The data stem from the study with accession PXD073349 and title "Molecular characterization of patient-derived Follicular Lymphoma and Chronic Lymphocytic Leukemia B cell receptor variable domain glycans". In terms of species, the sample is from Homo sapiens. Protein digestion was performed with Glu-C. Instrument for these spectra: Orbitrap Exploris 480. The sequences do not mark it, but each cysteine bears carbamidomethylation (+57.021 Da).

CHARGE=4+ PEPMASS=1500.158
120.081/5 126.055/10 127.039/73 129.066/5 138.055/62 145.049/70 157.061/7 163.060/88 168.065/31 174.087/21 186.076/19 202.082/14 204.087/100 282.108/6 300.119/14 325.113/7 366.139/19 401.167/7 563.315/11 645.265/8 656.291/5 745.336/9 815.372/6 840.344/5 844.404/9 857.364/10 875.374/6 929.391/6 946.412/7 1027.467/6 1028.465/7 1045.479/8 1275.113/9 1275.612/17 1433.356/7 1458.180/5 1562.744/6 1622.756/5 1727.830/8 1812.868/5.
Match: none found